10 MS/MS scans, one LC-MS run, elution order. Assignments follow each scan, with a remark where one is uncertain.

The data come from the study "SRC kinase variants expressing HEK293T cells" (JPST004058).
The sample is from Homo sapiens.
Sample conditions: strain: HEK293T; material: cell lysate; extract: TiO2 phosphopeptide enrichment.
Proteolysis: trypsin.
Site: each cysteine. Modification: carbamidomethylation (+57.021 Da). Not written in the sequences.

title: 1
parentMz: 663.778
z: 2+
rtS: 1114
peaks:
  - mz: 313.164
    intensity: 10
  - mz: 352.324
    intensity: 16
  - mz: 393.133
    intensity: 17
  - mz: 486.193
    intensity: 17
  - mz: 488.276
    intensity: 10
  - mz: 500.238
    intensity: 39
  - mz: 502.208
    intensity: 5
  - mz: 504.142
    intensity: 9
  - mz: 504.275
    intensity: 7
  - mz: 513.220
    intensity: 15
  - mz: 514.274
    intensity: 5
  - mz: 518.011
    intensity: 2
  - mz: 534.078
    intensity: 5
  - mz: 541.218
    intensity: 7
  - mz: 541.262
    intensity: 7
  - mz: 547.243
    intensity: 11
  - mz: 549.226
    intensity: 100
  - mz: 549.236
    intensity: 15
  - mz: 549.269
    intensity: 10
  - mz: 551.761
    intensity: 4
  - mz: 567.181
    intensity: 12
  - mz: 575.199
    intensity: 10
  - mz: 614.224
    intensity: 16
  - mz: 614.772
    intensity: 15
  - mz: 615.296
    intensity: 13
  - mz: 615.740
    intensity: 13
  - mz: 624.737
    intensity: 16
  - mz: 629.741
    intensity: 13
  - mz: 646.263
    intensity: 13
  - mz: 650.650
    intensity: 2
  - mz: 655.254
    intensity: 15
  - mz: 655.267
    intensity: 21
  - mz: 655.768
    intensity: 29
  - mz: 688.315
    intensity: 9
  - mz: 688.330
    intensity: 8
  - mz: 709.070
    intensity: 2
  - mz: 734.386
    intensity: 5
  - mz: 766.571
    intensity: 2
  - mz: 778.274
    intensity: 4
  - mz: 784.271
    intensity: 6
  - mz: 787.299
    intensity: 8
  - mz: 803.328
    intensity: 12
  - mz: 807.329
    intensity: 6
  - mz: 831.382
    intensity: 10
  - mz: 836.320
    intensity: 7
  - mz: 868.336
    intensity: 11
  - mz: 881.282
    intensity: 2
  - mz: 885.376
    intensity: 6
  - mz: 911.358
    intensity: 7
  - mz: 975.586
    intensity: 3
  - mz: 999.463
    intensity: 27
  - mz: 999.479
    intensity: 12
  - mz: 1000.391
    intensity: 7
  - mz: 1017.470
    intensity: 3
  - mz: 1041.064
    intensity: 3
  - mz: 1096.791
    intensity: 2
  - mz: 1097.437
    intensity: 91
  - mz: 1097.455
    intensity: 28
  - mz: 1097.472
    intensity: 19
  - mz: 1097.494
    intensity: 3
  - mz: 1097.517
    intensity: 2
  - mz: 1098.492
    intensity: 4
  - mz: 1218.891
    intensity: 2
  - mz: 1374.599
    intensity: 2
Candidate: TQPDVMS[+79.9663]QNAR, probability 0.99
Elemental formula: C49H84N17O22PS
Peaks accounted for: y9-H3PO4++ 500.238 | b5 541.262 | y9++ 549.226 | y5 655.254 | p-NH3++ 655.267 | p-NH3++ 13C 655.768 | y6-H3PO4 688.315 | y7-NH3 868.336 | y9-H3PO4 999.463 | y8 1000.391 | y9 1097.437

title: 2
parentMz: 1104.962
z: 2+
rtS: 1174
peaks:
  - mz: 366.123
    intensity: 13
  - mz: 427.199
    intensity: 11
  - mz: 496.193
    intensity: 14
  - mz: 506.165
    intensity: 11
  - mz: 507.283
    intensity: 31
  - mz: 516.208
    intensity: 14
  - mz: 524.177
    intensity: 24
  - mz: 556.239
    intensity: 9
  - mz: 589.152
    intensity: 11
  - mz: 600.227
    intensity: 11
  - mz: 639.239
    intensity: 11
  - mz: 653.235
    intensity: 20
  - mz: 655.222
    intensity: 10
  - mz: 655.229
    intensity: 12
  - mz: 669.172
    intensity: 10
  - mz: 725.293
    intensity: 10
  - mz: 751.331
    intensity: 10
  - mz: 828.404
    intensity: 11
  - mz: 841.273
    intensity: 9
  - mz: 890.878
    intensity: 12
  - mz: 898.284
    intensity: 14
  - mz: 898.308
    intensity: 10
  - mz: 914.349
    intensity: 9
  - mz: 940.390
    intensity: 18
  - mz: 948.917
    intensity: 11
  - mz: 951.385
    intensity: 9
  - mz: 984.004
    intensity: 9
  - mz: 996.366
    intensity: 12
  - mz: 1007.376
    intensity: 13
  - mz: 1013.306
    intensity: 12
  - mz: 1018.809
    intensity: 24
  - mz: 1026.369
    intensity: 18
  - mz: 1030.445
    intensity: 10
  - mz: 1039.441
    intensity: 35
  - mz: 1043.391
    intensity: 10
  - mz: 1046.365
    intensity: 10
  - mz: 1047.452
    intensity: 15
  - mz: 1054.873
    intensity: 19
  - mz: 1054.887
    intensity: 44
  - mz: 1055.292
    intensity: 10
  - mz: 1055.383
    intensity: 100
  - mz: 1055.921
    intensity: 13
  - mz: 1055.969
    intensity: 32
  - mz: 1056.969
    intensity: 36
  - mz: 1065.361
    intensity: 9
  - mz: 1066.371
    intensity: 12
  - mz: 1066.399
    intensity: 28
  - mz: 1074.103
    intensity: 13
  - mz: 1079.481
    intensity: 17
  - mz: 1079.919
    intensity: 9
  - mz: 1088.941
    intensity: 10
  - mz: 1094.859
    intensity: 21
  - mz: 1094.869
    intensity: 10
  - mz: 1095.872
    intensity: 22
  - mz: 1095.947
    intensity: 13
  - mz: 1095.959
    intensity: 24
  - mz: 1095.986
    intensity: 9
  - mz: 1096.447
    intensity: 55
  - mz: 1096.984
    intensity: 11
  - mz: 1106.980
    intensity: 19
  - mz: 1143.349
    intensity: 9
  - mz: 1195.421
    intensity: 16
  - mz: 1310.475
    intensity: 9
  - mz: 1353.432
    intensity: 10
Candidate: QSDGQTGS[+79.9663]PQNSNSSFSSSVK, probability 0.75; or QSDGQTGSPQNS[+79.9663]NSSFSSSVK, probability 0.10; or none of these, probability 0.15
These differ only in where the modification sits.
Peaks accounted for under the best match: y5 507.283 | b5 516.208 | b6-NH3 600.227 | y8 828.404 | b8 841.273 | p-H3PO4++ 1055.969 | b10 1066.371 | p-H2O++ 1095.947 | p-NH3++ 1096.447

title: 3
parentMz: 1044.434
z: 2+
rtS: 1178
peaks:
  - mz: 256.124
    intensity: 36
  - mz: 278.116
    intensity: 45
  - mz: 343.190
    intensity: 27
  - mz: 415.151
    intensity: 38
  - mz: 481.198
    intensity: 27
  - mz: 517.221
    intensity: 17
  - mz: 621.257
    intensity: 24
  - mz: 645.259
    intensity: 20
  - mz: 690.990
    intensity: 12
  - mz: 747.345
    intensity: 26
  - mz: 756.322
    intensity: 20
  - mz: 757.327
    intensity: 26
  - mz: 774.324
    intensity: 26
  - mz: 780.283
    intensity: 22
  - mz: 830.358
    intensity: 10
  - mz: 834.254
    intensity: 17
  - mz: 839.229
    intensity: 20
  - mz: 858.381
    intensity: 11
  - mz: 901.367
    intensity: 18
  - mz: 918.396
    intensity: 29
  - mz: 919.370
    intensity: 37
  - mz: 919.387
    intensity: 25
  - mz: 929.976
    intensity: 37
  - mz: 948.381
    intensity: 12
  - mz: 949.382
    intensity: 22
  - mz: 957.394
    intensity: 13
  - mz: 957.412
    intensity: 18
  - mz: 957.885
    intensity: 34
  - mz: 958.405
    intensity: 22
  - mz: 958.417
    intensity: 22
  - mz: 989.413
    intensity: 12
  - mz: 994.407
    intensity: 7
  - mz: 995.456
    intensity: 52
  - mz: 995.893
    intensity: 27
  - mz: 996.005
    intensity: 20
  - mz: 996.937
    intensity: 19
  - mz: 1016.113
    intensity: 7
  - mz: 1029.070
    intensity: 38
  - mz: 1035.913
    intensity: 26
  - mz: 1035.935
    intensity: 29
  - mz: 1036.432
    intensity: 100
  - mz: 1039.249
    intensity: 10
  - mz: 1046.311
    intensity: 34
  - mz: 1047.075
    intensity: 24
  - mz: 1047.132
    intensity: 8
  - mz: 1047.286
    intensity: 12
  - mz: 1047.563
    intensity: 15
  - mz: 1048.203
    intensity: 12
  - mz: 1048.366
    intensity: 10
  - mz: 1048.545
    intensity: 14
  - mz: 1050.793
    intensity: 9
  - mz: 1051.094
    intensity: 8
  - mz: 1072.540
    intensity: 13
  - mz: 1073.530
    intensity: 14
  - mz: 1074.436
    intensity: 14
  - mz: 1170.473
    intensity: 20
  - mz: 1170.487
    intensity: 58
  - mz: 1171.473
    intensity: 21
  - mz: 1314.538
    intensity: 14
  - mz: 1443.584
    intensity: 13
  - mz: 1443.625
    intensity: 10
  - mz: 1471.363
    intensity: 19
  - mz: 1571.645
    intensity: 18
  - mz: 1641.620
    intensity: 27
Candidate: SSPASSQEGSPSGDQQFS[+79.9663]PK, probability 0.90
Elemental formula: C82H127N24O38P
Peaks accounted for: b6 517.221 | b8-H2O 756.322 | b8 774.324 | b10-NH3 901.367 | b10 918.396 | y18-H2O++ 948.381 | y18++ 957.394 | p-H3PO4++ 995.456 | p-NH3++ 1035.913 | y10 1170.487 | y12 1314.538 | y13 1443.584 | y14 1571.645 | y15-NH3 1641.620

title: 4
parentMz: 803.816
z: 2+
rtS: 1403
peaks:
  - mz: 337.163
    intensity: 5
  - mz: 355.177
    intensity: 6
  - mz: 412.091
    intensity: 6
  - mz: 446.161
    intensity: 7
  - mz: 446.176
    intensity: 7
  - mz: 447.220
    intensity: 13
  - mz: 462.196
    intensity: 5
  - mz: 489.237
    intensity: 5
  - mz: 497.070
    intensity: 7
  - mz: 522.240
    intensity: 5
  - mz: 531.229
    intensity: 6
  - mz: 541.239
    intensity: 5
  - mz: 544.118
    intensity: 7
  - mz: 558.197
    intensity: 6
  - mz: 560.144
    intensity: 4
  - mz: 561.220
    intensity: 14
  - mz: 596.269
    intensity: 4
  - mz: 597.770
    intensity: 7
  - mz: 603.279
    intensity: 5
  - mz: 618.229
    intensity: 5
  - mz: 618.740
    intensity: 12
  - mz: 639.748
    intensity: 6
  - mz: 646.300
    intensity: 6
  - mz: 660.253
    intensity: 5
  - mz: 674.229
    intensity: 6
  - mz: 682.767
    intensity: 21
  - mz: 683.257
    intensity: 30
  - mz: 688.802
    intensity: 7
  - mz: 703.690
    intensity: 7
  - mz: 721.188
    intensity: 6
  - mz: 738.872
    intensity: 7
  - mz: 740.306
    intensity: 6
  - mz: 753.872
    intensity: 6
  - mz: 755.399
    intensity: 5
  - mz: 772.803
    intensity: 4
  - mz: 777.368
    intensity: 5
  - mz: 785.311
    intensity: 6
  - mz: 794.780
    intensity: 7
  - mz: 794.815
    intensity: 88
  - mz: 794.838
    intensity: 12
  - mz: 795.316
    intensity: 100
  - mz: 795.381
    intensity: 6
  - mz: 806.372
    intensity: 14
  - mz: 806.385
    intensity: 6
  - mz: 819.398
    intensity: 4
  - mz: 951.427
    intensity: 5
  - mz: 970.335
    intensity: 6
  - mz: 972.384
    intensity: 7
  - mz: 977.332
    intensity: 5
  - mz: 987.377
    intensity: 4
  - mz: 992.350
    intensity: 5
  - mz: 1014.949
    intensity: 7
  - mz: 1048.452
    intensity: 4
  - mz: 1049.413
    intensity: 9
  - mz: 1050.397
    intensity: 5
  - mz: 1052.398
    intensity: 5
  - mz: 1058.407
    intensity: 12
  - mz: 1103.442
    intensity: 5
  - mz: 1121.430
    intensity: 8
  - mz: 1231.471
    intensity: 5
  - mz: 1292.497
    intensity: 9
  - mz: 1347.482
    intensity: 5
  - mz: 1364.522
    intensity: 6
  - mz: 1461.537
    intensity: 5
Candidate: NEAFSSEDS[+79.9663]LGENK, probability 0.50; or NEAFSS[+79.9663]EDSLGENK, probability 0.35; or none of these, probability 0.15
These differ only in where the modification sits.
Peaks accounted for under the best match: y4 447.220 | b4 462.196 | b5-H2O 531.229 | y11-H3PO4++ 597.770 | p-H2O++ 794.815 | p-NH3++ 795.316 | y9 1058.407 | y11 1292.497

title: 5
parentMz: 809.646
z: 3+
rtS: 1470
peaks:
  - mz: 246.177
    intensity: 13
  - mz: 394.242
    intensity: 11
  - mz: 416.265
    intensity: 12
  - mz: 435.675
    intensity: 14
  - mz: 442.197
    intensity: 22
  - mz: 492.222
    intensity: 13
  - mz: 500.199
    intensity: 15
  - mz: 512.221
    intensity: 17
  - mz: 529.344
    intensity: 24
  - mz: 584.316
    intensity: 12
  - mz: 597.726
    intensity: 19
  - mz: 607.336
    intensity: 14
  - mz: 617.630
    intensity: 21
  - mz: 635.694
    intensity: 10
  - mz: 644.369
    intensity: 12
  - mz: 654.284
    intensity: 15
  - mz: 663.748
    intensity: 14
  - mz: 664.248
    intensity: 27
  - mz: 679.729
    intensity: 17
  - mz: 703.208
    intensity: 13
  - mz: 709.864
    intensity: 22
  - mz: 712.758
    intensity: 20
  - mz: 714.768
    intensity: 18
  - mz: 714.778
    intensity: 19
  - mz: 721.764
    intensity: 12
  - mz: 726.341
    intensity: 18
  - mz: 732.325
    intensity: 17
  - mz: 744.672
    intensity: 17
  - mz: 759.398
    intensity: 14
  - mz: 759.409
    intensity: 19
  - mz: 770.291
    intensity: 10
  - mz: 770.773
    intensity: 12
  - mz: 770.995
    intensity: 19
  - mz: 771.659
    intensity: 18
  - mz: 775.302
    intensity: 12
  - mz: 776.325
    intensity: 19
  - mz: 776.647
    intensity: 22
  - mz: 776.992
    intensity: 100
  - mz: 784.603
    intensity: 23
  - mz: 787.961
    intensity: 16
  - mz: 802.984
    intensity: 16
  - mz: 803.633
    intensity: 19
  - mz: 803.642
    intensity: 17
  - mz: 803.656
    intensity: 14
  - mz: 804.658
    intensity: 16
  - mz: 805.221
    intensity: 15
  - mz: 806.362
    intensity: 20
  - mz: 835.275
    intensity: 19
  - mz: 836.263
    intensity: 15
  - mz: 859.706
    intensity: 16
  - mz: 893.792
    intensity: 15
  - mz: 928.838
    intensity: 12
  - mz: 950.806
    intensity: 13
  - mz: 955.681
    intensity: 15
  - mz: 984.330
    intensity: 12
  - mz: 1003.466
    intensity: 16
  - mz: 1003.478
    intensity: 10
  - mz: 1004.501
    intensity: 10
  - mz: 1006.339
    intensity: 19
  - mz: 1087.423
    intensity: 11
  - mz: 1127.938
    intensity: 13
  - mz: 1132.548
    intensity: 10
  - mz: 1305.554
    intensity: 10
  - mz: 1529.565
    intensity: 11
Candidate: RKTSS[+79.9663]DDES[+79.9663]EEDEDDLLQR, probability 0.25; or RKTS[+79.9663]SDDES[+79.9663]EEDEDDLLQR, probability 0.20; or RKTS[+79.9663]S[+79.9663]DDESEEDEDDLLQR, probability 0.15; or RKT[+79.9663]S[+79.9663]SDDESEEDEDDLLQR, probability 0.10; or none of these, probability 0.30
These differ only in where the modification sits.
Peaks accounted for under the best match: y3 416.265 | b7++ 435.675 | b8++ 500.199 | y4 529.344 | y5 644.369 | b11-H3PO4++ 663.748 | y11++ 714.778 | y6 759.398 | y12-H2O++ 770.291 | p-H3PO4+++ 776.992 | p-H2O+++ 803.642 | y15-H3PO4++ 928.838 | y8 1003.466 | b16++ 1006.339

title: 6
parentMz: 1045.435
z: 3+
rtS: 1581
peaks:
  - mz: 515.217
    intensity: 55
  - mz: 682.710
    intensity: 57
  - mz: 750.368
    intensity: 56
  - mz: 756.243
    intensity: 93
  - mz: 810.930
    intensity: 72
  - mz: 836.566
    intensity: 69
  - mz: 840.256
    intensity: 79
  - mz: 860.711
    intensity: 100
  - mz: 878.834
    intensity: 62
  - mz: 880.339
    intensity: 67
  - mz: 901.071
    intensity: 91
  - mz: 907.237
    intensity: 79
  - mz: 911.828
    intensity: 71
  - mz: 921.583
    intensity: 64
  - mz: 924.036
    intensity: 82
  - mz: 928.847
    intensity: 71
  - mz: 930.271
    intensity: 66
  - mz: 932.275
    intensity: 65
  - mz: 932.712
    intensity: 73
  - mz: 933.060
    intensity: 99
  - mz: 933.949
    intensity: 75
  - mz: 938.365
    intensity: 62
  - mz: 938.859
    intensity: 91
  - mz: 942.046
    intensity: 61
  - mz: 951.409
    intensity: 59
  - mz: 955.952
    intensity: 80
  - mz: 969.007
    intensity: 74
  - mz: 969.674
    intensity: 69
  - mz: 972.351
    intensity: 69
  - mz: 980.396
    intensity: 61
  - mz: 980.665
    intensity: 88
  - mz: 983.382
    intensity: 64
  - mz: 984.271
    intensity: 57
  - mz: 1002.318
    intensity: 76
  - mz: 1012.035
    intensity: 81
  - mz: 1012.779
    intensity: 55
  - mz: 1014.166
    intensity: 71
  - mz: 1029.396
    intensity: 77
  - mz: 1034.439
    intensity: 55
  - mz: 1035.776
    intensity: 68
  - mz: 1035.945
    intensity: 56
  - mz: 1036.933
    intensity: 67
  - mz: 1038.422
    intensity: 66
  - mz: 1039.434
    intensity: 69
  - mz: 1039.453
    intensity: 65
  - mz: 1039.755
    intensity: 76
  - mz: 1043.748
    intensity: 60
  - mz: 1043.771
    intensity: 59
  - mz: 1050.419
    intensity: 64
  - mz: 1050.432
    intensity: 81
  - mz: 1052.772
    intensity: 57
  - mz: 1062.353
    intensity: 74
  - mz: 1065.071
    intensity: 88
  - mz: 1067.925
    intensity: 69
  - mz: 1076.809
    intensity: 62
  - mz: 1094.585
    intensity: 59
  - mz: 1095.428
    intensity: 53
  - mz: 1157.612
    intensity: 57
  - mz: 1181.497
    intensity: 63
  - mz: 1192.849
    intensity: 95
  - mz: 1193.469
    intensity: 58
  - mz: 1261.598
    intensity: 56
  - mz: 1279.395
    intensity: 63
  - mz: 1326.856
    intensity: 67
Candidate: LQGEHSQNGEEEPETEPVGEES[+79.9663]ISDAEK, probability 0.30; or LQGEHS[+79.9663]QNGEEEPETEPVGEESISDAEK, probability 0.25; or VCSNDNKTFDSSCHFFATKCTLEGT[+79.9663]K, probability 0.10; or none of these, probability 0.35
Peaks accounted for under the best match: b9 951.409 | p-H3PO4+++ 1012.779 | p-H2O+++ 1039.434 | p-NH3+++ 1039.755

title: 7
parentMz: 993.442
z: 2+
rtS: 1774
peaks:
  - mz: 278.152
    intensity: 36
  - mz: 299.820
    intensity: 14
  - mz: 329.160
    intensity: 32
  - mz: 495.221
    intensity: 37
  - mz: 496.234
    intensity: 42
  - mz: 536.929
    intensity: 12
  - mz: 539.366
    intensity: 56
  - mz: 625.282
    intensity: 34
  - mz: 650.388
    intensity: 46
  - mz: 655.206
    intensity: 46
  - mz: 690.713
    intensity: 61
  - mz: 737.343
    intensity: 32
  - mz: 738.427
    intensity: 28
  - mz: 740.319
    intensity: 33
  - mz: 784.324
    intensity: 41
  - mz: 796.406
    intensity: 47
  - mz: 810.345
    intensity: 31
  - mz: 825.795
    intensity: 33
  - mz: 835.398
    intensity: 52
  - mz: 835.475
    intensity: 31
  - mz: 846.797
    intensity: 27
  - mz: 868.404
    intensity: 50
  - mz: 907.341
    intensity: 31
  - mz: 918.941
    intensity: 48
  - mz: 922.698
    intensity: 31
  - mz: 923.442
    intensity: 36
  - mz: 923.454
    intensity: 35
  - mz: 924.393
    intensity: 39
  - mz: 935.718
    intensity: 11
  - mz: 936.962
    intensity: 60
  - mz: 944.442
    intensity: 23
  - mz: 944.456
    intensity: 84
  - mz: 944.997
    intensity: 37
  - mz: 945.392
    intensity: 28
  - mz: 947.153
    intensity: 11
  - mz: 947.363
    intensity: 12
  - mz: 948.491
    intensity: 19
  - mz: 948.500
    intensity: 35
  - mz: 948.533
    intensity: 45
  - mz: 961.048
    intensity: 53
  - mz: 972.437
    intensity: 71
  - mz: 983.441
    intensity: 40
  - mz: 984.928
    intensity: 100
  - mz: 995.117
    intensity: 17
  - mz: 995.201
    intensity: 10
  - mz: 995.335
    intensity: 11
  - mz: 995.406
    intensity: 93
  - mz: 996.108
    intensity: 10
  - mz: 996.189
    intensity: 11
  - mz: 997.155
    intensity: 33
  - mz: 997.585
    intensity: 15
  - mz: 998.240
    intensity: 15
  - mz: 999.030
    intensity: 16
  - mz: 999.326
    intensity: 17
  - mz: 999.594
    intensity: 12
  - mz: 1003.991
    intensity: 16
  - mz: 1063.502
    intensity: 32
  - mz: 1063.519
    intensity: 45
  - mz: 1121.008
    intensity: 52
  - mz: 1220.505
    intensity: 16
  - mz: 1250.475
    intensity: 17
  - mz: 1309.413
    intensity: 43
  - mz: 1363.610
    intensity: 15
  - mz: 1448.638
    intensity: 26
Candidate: T[+79.9663]PVKLESIDGNEEESMK, probability 0.80; or TPVKLES[+79.9663]IDGNEEESMK, probability 0.10
These differ only in where the modification sits.
Peaks accounted for under the best match: y2 278.152 | b6-H3PO4 650.388 | b7 835.398 | p-H3PO4++ 944.456 | p-NH3++ 984.928 | b9 1063.502 | y11-H2O 1220.505 | b12 1363.610

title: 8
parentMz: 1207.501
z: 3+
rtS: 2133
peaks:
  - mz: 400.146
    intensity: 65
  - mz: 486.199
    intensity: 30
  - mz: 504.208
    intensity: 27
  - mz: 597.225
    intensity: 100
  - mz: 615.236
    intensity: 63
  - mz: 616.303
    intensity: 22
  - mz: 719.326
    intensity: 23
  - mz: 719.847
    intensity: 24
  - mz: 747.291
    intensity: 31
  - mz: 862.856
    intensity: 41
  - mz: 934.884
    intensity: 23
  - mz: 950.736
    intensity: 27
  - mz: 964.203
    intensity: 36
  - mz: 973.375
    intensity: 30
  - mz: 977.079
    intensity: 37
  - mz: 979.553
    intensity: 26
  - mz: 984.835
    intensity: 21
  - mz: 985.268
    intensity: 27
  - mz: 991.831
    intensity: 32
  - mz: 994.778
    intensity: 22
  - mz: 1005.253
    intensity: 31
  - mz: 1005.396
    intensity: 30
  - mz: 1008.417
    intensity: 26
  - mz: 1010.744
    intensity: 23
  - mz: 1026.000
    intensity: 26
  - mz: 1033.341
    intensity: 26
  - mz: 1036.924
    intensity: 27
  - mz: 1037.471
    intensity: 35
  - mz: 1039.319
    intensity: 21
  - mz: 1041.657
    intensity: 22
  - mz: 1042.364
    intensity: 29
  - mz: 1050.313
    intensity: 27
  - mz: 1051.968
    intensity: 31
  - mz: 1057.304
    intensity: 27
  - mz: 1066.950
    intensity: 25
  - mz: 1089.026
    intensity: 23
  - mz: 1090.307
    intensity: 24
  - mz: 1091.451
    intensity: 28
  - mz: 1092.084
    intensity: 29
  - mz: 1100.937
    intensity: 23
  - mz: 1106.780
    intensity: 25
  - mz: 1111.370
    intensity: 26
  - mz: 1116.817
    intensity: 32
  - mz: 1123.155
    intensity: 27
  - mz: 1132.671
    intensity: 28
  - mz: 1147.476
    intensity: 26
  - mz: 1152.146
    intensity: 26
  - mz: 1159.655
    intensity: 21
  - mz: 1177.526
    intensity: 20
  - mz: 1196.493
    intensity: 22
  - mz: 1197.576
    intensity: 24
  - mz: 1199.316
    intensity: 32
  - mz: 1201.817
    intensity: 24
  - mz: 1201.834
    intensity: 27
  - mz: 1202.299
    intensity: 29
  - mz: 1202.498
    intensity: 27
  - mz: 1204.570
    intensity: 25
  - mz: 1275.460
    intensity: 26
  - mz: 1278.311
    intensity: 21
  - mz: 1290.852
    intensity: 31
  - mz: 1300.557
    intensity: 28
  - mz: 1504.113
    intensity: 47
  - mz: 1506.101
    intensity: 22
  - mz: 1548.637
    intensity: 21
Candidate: [-17.0265]-QGSGSSQPMEVQEGYGFGSGDDPY[+79.9663]SSAEPHVSGVK, probability 0.40; or [-17.0265]-QGSGSSQPMEVQEGYGFGSGDDPYSS[+79.9663]AEPHVSGVK, probability 0.10; or [-17.0265]-QGSGSSQPMEVQEGYGFGSGDDPYSSAEPHVS[+79.9663]GVK, probability 0.05; or [-17.0265]-QGSGSSQPMEVQEGYGFGSGDDPYS[+79.9663]SAEPHVSGVK, probability 0.05; or none of these, probability 0.40
These differ only in where the modification sits.
Peaks accounted for under the best match: b5 400.146 | QPME internal 486.199 | b7-H2O 597.225 | b7 615.236 | y13++ 719.326 | y16++ 862.856 | y18++ 934.884 | y19++ 1008.417 | y20++ 1036.924 | p-NH3+++ 1201.817 | y23-H2O++ 1202.498 | b15 1548.637

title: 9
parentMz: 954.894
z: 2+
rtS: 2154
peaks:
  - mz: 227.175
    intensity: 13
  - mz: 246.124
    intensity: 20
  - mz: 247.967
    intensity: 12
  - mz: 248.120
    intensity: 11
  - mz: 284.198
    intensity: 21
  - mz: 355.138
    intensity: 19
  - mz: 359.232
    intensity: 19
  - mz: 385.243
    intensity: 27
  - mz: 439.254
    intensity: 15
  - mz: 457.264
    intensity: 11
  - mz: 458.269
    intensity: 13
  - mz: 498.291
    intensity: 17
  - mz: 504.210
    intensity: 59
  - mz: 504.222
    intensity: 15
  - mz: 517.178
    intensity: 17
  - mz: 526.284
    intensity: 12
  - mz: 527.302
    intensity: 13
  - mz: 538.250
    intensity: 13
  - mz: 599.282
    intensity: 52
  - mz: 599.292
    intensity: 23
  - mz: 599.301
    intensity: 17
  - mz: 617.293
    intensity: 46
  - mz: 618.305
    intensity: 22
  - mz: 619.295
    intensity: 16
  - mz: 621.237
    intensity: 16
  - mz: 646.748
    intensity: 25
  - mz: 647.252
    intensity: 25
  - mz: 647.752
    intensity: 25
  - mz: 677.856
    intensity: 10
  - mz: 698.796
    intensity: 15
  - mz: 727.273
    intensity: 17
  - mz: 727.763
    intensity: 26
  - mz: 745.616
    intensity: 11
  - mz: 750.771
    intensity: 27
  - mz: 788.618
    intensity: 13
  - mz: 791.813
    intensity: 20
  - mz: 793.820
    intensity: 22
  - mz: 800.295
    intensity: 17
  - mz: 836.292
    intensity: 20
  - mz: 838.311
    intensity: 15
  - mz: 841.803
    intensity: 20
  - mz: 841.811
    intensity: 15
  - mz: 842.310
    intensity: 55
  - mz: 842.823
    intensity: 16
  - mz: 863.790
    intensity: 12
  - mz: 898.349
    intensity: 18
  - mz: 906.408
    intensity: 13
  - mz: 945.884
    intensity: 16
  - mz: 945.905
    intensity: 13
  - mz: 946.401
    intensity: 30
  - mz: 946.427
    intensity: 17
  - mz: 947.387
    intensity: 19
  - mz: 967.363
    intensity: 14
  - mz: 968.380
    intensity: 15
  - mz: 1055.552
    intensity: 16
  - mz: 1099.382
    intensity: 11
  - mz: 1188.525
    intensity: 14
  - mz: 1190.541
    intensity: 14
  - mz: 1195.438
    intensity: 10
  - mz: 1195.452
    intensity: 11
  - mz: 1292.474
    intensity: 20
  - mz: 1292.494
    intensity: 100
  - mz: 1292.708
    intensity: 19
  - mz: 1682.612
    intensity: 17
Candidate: LLTECPPMMDTEY[+79.9663]TK, probability 0.95
Elemental formula: C78H126N17O30PS3
Peaks accounted for: b2 227.175 | b4-H2O 439.254 | b4 457.264 | LTEC internal 504.210 | b5-H2O 599.282 | b5 617.293 | y10++ 646.748 | y10++ 13C 647.252 | y10++ 13C2 647.752 | y13++ 841.811 | y14++ 898.349 | p-H2O++ 945.884 | y9 1195.438 | y10 1292.494 | y13 1682.612

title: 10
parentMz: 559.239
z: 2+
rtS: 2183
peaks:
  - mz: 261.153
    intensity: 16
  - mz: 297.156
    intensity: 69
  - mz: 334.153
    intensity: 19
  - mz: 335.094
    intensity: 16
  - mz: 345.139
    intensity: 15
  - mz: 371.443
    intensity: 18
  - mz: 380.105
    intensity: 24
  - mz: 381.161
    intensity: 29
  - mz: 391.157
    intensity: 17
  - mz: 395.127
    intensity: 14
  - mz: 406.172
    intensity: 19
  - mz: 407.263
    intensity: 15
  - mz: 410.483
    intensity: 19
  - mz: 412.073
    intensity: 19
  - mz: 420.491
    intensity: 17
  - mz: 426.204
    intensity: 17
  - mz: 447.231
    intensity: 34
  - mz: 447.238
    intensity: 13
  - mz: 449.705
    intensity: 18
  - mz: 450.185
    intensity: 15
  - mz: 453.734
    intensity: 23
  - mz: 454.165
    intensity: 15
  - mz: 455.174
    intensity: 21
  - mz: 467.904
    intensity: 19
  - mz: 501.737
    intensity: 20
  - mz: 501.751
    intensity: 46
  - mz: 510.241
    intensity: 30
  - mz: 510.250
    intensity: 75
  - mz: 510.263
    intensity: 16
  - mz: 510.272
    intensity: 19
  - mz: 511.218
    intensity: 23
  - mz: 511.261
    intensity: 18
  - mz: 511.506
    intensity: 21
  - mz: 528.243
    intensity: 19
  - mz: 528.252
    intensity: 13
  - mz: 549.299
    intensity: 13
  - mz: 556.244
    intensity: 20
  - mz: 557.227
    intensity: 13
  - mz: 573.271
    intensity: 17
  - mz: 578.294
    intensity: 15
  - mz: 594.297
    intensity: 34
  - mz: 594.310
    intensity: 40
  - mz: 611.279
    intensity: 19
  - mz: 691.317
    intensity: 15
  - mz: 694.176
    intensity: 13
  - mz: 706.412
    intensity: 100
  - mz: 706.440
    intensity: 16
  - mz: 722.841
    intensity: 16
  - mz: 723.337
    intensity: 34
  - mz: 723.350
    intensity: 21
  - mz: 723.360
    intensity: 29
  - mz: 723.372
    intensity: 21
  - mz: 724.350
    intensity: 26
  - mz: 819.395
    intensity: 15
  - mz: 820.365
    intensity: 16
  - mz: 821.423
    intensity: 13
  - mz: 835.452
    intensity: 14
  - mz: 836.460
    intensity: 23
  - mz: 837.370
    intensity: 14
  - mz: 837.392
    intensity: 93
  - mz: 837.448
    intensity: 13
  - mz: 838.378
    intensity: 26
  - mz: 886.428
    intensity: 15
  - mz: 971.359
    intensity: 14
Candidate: S[+79.9663]INEFWNK, probability 0.99
Elemental formula: C48H69N12O17P
Peaks accounted for: y2 261.153 | b3-H3PO4 297.156 | NEF internal 391.157 | b3 395.127 | b4-H3PO4 426.204 | y3 447.238 | p-H3PO4++ 510.250 | b5-H3PO4 573.271 | y4 594.297 | y5 723.350 | y6-NH3 820.365 | y6 837.392 | b7 971.359